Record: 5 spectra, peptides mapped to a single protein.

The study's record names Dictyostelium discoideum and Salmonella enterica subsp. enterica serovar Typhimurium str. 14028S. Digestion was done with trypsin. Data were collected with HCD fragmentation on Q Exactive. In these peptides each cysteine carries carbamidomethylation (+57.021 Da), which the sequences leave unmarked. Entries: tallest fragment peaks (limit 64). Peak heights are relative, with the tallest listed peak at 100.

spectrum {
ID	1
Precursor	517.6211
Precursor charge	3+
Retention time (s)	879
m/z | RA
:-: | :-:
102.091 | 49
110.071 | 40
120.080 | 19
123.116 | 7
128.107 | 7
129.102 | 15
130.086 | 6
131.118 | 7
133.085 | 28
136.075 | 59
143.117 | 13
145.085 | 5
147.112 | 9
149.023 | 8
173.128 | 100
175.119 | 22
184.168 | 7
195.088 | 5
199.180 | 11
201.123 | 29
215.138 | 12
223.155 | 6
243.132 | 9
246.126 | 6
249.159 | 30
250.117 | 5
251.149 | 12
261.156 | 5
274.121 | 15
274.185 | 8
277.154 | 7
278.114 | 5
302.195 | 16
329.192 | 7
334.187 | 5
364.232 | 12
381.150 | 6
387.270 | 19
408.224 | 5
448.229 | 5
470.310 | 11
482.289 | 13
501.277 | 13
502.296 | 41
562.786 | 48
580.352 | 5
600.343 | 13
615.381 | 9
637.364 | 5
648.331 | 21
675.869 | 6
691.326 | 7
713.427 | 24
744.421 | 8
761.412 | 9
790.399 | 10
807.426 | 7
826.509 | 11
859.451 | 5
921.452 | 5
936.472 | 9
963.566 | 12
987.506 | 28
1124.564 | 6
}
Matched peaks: 173.128 a2+; 562.786 y10++; 502.296 y4+; 110.071 imm H; 201.123 b2+; 987.506 y9+; 175.119 y1+; 387.270 y3+; 364.232 int(IIH); 936.472 b9+; 615.381 y5+; 744.421 y6+; 274.185 y2+; 807.426 b8+; 675.869 y12++; 1124.564 y10+; 381.150 int(HGAD); 859.451 y7+
Likeliest peptide: SLIIHGADEIDIVR
Probability correct: 0.99

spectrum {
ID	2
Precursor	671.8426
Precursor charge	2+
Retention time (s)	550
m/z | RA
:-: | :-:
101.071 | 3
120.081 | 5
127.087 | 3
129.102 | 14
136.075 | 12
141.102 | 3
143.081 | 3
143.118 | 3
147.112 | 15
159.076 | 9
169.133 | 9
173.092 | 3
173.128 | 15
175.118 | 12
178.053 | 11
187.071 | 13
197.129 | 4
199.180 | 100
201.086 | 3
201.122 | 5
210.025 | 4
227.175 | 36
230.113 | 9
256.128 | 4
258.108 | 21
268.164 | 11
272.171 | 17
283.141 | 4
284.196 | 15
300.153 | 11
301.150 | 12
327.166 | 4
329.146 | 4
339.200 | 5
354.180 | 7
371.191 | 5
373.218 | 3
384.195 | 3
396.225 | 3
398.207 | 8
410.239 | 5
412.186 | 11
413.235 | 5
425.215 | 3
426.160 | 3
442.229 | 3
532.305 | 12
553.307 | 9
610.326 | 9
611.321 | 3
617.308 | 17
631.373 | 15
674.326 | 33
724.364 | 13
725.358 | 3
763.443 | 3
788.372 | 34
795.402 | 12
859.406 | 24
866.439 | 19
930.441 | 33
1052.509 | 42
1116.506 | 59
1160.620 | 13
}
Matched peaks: 199.180 a2+; 1116.506 y11+; 1052.509 y11-CH4SO+; 227.175 b2+; 788.372 y7+; 930.441 y9+; 674.326 y6+; 859.406 y8+; 258.108 int(GEA); 866.439 y9-CH4SO+; 617.308 y5+; 272.171 y2+; 284.196 b3+; 187.071 int(GE); 795.402 y8-CH4SO+; 175.118 y1+; 300.153 int(IGE); 553.307 y5-CH4SO+; 610.326 y6-CH4SO+; 159.076 int(GE-CO); 371.191 int(IGEA); 413.235 b4+; 329.146 int(GEAA); 201.086 int(EA); 373.218 y3+; 143.081 int(AA); 173.092 int(EA-CO)
Likeliest peptide: LIGEAANGPM(ox)TPR
Probability correct: 0.99

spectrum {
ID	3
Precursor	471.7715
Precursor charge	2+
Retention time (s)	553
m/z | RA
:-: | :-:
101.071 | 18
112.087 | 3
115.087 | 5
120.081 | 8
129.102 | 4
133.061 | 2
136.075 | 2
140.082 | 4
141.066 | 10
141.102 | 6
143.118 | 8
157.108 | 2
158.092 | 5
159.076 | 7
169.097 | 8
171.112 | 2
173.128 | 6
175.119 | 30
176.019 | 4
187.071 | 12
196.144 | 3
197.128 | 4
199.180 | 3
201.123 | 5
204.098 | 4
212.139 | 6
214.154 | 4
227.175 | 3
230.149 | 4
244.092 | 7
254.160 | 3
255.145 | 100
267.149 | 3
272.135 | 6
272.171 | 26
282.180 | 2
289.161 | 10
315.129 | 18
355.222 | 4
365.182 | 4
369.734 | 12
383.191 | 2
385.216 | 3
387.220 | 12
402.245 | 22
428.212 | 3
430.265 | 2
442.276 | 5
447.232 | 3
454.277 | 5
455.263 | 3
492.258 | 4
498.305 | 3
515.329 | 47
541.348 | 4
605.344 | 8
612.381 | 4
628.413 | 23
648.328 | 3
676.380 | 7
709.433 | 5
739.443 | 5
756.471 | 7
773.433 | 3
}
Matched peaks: 515.329 y4+; 175.119 y1+; 628.413 y5+; 402.245 y3+; 101.071 imm Q; 315.129 b3+; 187.071 b2+; 289.161 y2+; 756.471 y6+; 159.076 a2+; 272.135 y2-NH3+; 739.443 y6-NH3+; 158.092 y1-NH3+; 112.087 imm R-NH3; 428.212 b4+; 498.305 y4-NH3+; 385.216 y3-NH3+; 157.108 y1-H2O+
Likeliest peptide: ADQILLNR
Probability correct: 0.99

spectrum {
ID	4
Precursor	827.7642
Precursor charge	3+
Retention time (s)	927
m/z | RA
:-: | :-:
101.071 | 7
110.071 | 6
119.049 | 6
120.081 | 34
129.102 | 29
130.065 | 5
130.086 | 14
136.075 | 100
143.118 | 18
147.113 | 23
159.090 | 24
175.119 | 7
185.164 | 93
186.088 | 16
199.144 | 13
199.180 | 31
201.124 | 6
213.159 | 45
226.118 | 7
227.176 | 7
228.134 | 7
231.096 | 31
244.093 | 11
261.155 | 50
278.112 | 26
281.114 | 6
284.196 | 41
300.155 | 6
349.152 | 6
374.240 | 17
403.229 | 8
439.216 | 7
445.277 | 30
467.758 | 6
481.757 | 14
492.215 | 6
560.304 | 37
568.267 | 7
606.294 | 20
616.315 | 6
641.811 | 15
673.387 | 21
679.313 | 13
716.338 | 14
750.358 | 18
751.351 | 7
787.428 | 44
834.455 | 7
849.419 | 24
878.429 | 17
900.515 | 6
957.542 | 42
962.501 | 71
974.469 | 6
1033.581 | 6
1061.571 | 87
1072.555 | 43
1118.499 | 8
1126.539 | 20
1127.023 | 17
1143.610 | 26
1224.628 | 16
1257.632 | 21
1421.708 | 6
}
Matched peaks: 136.075 imm Y; 185.164 a2+; 1061.571 b11+; 962.501 b10+; 261.155 y2+; 213.159 b2+; 787.428 y7+; 1072.555 y10+; 957.542 y9+; 284.196 b3+; 560.304 y5+; 445.277 y4+; 129.102 y1-H2O+; 278.112 int(YN); 1143.610 y11+; 147.113 y1+; 673.387 y6+; 1257.632 y12+; 1126.539 y22-NH3++; 374.240 y3+; 1224.628 b12+; 186.088 int(NA); 130.086 y1-NH3+; 481.757 b10++; 244.093 int(ADG); 228.134 int(LN); 834.455 b8+; 110.071 imm H; 349.152 int(YNA); 300.155 int(VAE); 900.515 y8+; 1033.581 a11+
Likeliest peptide: VIAVAEHNGAVYNADGLNIDALNK
Probability correct: 0.99

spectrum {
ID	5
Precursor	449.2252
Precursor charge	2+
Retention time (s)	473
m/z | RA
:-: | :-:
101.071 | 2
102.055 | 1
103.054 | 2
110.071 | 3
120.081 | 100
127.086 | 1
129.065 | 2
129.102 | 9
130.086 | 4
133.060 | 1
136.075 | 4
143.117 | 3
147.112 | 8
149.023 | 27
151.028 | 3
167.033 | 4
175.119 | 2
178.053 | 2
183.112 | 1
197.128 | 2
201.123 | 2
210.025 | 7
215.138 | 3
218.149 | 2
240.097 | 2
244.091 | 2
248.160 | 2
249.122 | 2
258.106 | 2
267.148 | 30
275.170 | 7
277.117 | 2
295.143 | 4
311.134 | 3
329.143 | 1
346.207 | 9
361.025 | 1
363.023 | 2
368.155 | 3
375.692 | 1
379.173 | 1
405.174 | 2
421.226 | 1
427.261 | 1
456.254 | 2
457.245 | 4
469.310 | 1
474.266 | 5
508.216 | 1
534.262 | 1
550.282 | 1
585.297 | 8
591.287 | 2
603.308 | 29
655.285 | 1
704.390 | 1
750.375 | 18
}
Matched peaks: 120.081 imm F; 267.148 a2+; 603.308 y6+; 750.375 y7+; 129.102 y1-H2O+; 346.207 y4+; 585.297 y6-H2O+; 147.112 y1+; 275.170 y3+; 474.266 y5+; 130.086 y1-NH3+; 295.143 b2+; 311.134 int(EQA-H2O); 277.117 int(FE); 249.122 int(FE-CO); 218.149 y2+; 240.097 int(EQ-H2O); 101.071 imm Q; 129.065 int(AG); 258.106 int(EQ); 405.174 int(FEQ); 201.123 y2-NH3+; 102.055 imm E; 375.692 y7++; 329.143 int(EQA)
Likeliest peptide: FFEQAGAK
Probability correct: 0.99

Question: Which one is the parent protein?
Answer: Glutamate dehydrogenase, mitochondrial (gluD, Q54KB7, Dictyostelium discoideum).

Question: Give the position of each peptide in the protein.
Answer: FFEQAGAK (273-280), VIAVAEHNGAVYNADGLNIDALNK (281-304), LIGEAANGPMTPR (356-368), ADQILLNR (369-376), SLIIHGADEIDIVR (440-453).

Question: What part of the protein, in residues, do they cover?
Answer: Sequence coverage is 13% (67 of 502 residues).